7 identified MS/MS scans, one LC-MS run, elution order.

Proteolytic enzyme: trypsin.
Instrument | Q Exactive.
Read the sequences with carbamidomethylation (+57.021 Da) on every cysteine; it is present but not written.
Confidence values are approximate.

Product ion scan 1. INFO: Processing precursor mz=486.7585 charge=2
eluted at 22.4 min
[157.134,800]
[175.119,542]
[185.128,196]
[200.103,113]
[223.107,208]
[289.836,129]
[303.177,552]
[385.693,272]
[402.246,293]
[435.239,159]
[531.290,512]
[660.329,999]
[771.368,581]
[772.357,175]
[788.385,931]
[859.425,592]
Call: LAQEEVQR
Conf.: 99%
Measured neutral mass: 971.502 Da
Assigned peaks:
[157.134,800] <a2>
[175.119,542] <y1>
[185.128,196] <b2>
[200.103,113] <AQ internal>
[223.107,208] <?>
[289.836,129] <?>
[303.177,552] <y2>
[385.693,272] <y6-H2O^2>
[402.246,293] <y3>
[435.239,159] <?>
[531.290,512] <y4>
[660.329,999] <y5>
[771.368,581] <y6-NH3>
[772.357,175] <?>
[788.385,931] <y6>
[859.425,592] <y7>

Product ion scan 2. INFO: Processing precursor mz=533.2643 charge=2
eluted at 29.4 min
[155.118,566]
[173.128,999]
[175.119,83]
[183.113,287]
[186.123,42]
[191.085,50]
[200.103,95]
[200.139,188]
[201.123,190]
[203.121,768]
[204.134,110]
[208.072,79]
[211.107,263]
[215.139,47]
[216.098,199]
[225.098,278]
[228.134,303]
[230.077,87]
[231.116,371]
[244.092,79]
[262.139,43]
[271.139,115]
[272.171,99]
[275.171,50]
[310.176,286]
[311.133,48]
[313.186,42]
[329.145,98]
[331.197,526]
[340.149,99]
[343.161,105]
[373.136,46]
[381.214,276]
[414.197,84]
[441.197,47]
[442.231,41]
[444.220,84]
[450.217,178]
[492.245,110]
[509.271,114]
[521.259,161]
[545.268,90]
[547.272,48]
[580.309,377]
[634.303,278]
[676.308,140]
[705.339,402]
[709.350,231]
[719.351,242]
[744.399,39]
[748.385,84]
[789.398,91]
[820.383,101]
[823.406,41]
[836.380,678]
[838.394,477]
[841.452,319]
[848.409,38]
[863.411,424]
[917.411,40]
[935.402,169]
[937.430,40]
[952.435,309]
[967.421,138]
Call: LNEEAQAYK
Conf.: 99%
Measured neutral mass: 1064.514 Da
Assigned peaks:
[155.118,566] <?>
[173.128,999] <?>
[175.119,83] <?>
[183.113,287] <?>
[186.123,42] <?>
[191.085,50] <?>
[200.103,95] <?>
[200.139,188] <a2>
[201.123,190] <?>
[203.121,768] <?>
[204.134,110] <?>
[208.072,79] <?>
[211.107,263] <b2-NH3>
[215.139,47] <?>
[216.098,199] <?>
[225.098,278] <?>
[228.134,303] <b2>
[230.077,87] <?>
[231.116,371] <?>
[244.092,79] <?>
[262.139,43] <?>
[271.139,115] <AQA internal>
[272.171,99] <?>
[275.171,50] <?>
[310.176,286] <y2>
[311.133,48] <EAQ-H2O internal>
[313.186,42] <?>
[329.145,98] <EAQ internal>
[331.197,526] <?>
[340.149,99] <b3-NH3>
[343.161,105] <?>
[373.136,46] <NEE internal>
[381.214,276] <y3>
[414.197,84] <?>
[441.197,47] <?>
[442.231,41] <?>
[444.220,84] <?>
[450.217,178] <?>
[492.245,110] <y4-NH3>
[509.271,114] <y4>
[521.259,161] <?>
[545.268,90] <?>
[547.272,48] <?>
[580.309,377] <y5>
[634.303,278] <?>
[676.308,140] <?>
[705.339,402] <?>
[709.350,231] <y6>
[719.351,242] <?>
[744.399,39] <?>
[748.385,84] <?>
[789.398,91] <?>
[820.383,101] <y7-H2O>
[823.406,41] <?>
[836.380,678] <?>
[838.394,477] <y7>
[841.452,319] <?>
[848.409,38] <?>
[863.411,424] <?>
[917.411,40] <?>
[935.402,169] <y8-NH3>
[937.430,40] <?>
[952.435,309] <y8>
[967.421,138] <?>

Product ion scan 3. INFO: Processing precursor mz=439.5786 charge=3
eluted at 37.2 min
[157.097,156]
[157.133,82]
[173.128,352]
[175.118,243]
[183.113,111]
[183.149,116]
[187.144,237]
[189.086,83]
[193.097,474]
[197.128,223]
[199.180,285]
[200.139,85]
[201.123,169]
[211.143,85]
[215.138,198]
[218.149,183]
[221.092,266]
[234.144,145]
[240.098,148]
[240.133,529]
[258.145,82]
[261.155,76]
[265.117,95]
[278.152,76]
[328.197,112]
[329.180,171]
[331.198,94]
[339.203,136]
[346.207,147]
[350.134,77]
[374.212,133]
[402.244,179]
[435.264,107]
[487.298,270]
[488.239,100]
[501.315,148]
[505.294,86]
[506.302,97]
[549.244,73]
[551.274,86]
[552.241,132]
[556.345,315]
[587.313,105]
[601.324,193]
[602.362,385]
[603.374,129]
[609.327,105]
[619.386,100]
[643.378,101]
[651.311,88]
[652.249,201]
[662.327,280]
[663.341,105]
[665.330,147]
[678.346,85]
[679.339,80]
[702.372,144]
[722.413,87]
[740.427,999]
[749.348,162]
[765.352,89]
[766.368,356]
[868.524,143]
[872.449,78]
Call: VGYEKPSPIQAK
Conf.: 99%
Measured neutral mass: 1315.714 Da
Assigned peaks:
[157.097,156] <b2>
[157.133,82] <?>
[173.128,352] <?>
[175.118,243] <?>
[183.113,111] <?>
[183.149,116] <?>
[187.144,237] <?>
[189.086,83] <?>
[193.097,474] <?>
[197.128,223] <?>
[199.180,285] <?>
[200.139,85] <y2-H2O>
[201.123,169] <y2-NH3>
[211.143,85] <?>
[215.138,198] <?>
[218.149,183] <y2>
[221.092,266] <?>
[234.144,145] <?>
[240.098,148] <?>
[240.133,529] <?>
[258.145,82] <?>
[261.155,76] <?>
[265.117,95] <?>
[278.152,76] <?>
[328.197,112] <y3-H2O>
[329.180,171] <y3-NH3>
[331.198,94] <?>
[339.203,136] <PIQ internal>
[346.207,147] <y3>
[350.134,77] <GYE internal>
[374.212,133] <?>
[402.244,179] <?>
[435.264,107] <?>
[487.298,270] <?>
[488.239,100] <?>
[501.315,148] <?>
[505.294,86] <?>
[506.302,97] <?>
[549.244,73] <?>
[551.274,86] <?>
[552.241,132] <?>
[556.345,315] <y5>
[587.313,105] <?>
[601.324,193] <?>
[602.362,385] <?>
[603.374,129] <?>
[609.327,105] <y11^2>
[619.386,100] <?>
[643.378,101] <y6>
[651.311,88] <?>
[652.249,201] <?>
[662.327,280] <?>
[663.341,105] <?>
[665.330,147] <?>
[678.346,85] <?>
[679.339,80] <?>
[702.372,144] <?>
[722.413,87] <y7-H2O>
[740.427,999] <y7>
[749.348,162] <?>
[765.352,89] <?>
[766.368,356] <?>
[868.524,143] <y8>
[872.449,78] <?>

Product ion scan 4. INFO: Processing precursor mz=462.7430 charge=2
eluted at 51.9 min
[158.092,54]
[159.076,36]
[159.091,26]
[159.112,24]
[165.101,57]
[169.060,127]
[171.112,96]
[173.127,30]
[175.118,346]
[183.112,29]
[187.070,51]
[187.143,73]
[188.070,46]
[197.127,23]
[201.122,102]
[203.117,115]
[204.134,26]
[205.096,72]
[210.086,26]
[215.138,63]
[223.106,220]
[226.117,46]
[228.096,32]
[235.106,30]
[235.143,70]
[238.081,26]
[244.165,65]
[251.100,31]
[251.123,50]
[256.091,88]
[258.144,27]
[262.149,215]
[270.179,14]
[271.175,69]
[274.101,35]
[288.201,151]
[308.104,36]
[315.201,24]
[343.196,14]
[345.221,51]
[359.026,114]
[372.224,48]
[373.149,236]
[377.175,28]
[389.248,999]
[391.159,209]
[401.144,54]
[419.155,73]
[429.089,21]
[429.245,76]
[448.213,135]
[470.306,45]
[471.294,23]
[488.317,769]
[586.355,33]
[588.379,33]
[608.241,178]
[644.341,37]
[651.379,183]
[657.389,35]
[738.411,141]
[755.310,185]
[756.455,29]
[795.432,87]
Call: EGSYVTLR
Conf.: 99%
Measured neutral mass: 923.471 Da
Assigned peaks:
[158.092,54] <y1-NH3>
[159.076,36] <a2>
[159.091,26] <?>
[159.112,24] <?>
[165.101,57] <?>
[169.060,127] <b2-H2O>
[171.112,96] <?>
[173.127,30] <VT-CO internal>
[175.118,346] <y1>
[183.112,29] <VT-H2O internal>
[187.070,51] <b2>
[187.143,73] <TL-CO internal>
[188.070,46] <?>
[197.127,23] <TL-H2O internal>
[201.122,102] <VT internal>
[203.117,115] <?>
[204.134,26] <?>
[205.096,72] <?>
[210.086,26] <?>
[215.138,63] <TL internal>
[223.106,220] <SY-CO internal>
[226.117,46] <?>
[228.096,32] <?>
[235.106,30] <?>
[235.143,70] <?>
[238.081,26] <?>
[244.165,65] <?>
[251.100,31] <SY internal>
[251.123,50] <?>
[256.091,88] <b3-H2O>
[258.144,27] <?>
[262.149,215] <?>
[270.179,14] <?>
[271.175,69] <y2-NH3>
[274.101,35] <b3>
[288.201,151] <y2>
[308.104,36] <?>
[315.201,24] <?>
[343.196,14] <?>
[345.221,51] <?>
[359.026,114] <?>
[372.224,48] <y3-NH3>
[373.149,236] <?>
[377.175,28] <?>
[389.248,999] <y3>
[391.159,209] <?>
[401.144,54] <?>
[419.155,73] <b4-H2O>
[429.089,21] <?>
[429.245,76] <?>
[448.213,135] <?>
[470.306,45] <y4-H2O>
[471.294,23] <y4-NH3>
[488.317,769] <y4>
[586.355,33] <?>
[588.379,33] <?>
[608.241,178] <?>
[644.341,37] <?>
[651.379,183] <y5>
[657.389,35] <?>
[738.411,141] <y6>
[755.310,185] <?>
[756.455,29] <?>
[795.432,87] <y7>

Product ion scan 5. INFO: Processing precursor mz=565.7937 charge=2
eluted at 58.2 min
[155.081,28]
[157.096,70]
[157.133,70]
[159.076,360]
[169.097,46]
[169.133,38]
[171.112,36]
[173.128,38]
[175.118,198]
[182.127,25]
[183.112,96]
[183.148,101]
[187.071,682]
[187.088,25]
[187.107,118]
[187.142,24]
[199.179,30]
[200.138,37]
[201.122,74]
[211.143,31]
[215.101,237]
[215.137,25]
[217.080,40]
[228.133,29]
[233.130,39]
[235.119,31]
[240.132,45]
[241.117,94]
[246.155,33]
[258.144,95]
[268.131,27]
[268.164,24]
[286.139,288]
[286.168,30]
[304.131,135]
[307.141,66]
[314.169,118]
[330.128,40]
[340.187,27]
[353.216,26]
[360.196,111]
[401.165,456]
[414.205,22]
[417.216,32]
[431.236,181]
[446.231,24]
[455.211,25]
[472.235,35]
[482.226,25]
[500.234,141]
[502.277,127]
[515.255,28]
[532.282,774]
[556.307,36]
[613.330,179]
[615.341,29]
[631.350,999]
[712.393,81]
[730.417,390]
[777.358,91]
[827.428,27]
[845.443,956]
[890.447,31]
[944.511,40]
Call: DAVDVVTANAR
Conf.: 99%
Measured neutral mass: 1129.573 Da
Assigned peaks:
[155.081,28] <?>
[157.096,70] <?>
[157.133,70] <?>
[159.076,360] <a2>
[169.097,46] <?>
[169.133,38] <?>
[171.112,36] <AV internal>
[173.128,38] <VT-CO internal>
[175.118,198] <y1>
[182.127,25] <?>
[183.112,96] <VT-H2O internal>
[183.148,101] <?>
[187.071,682] <b2>
[187.088,25] <?>
[187.107,118] <VD-CO internal>
[187.142,24] <?>
[199.179,30] <?>
[200.138,37] <?>
[201.122,74] <VT internal>
[211.143,31] <?>
[215.101,237] <VD internal>
[215.137,25] <?>
[217.080,40] <?>
[228.133,29] <?>
[233.130,39] <?>
[235.119,31] <?>
[240.132,45] <?>
[241.117,94] <?>
[246.155,33] <y2>
[258.144,95] <a3>
[268.131,27] <b3-H2O>
[268.164,24] <?>
[286.139,288] <b3>
[286.168,30] <?>
[304.131,135] <?>
[307.141,66] <?>
[314.169,118] <VDV internal>
[330.128,40] <?>
[340.187,27] <?>
[353.216,26] <?>
[360.196,111] <y3>
[401.165,456] <b4>
[414.205,22] <y4-NH3>
[417.216,32] <?>
[431.236,181] <y4>
[446.231,24] <?>
[455.211,25] <?>
[472.235,35] <a5>
[482.226,25] <b5-H2O>
[500.234,141] <b5>
[502.277,127] <?>
[515.255,28] <y5-NH3>
[532.282,774] <y5>
[556.307,36] <?>
[613.330,179] <?>
[615.341,29] <?>
[631.350,999] <y6>
[712.393,81] <?>
[730.417,390] <y7>
[777.358,91] <?>
[827.428,27] <y8-H2O>
[845.443,956] <y8>
[890.447,31] <?>
[944.511,40] <y9>

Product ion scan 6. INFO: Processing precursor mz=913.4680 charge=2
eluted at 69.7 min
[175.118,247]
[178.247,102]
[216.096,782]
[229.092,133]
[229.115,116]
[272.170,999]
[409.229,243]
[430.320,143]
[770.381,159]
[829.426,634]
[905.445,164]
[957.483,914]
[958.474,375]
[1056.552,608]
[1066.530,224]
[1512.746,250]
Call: TNVGGNNLVQGSYLHPR
Conf.: 90%
Measured neutral mass: 1824.921 Da
Assigned peaks:
[175.118,247] <y1>
[178.247,102] <?>
[216.096,782] <b2>
[229.092,133] <NN internal>
[229.115,116] <?>
[272.170,999] <y2>
[409.229,243] <y3>
[430.320,143] <?>
[770.381,159] <b8>
[829.426,634] <y7>
[905.445,164] <?>
[957.483,914] <y8>
[958.474,375] <?>
[1056.552,608] <y9>
[1066.530,224] <?>
[1512.746,250] <?>

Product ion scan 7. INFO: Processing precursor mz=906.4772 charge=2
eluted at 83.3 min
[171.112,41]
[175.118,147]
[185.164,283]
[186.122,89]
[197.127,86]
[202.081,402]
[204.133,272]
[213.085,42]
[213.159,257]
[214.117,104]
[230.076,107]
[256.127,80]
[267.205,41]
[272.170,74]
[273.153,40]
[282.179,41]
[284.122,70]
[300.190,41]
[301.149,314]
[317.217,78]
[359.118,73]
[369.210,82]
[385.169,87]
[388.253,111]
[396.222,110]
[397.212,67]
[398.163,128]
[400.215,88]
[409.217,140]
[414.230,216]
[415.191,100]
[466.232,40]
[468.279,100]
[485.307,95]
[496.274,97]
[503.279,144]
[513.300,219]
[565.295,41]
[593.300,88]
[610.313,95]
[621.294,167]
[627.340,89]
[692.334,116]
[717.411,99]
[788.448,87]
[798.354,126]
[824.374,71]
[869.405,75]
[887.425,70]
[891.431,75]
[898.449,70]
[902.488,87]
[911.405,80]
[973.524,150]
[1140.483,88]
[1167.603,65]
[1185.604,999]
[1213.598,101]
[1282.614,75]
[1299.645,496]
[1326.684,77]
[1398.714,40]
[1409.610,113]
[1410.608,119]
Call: LVSNVNPDANATIDAIGK
Conf.: 99%
Measured neutral mass: 1810.940 Da
Assigned peaks:
[171.112,41] <IG internal>
[175.118,147] <?>
[185.164,283] <a2>
[186.122,89] <y2-H2O>
[197.127,86] <?>
[202.081,402] <SN internal>
[204.133,272] <y2>
[213.085,42] <PD internal>
[213.159,257] <b2>
[214.117,104] <NV internal>
[230.076,107] <?>
[256.127,80] <?>
[267.205,41] <?>
[272.170,74] <?>
[273.153,40] <?>
[282.179,41] <b3-H2O>
[284.122,70] <PDA internal>
[300.190,41] <b3>
[301.149,314] <VSN internal>
[317.217,78] <y3>
[359.118,73] <?>
[369.210,82] <?>
[385.169,87] <?>
[388.253,111] <y4>
[396.222,110] <b4-H2O>
[397.212,67] <?>
[398.163,128] <NPDA internal>
[400.215,88] <VSNV internal>
[409.217,140] <?>
[414.230,216] <b4>
[415.191,100] <SNVN internal>
[466.232,40] <?>
[468.279,100] <?>
[485.307,95] <a5>
[496.274,97] <b5-NH3>
[503.279,144] <y5>
[513.300,219] <b5>
[565.295,41] <?>
[593.300,88] <y12^2>
[610.313,95] <b6-NH3>
[621.294,167] <?>
[627.340,89] <b6>
[692.334,116] <?>
[717.411,99] <y7>
[788.448,87] <y8>
[798.354,126] <?>
[824.374,71] <?>
[869.405,75] <?>
[887.425,70] <?>
[891.431,75] <?>
[898.449,70] <?>
[902.488,87] <y9>
[911.405,80] <?>
[973.524,150] <y10>
[1140.483,88] <?>
[1167.603,65] <y12-H2O>
[1185.604,999] <y12>
[1213.598,101] <?>
[1282.614,75] <y13-NH3>
[1299.645,496] <y13>
[1326.684,77] <?>
[1398.714,40] <y14>
[1409.610,113] <?>
[1410.608,119] <?>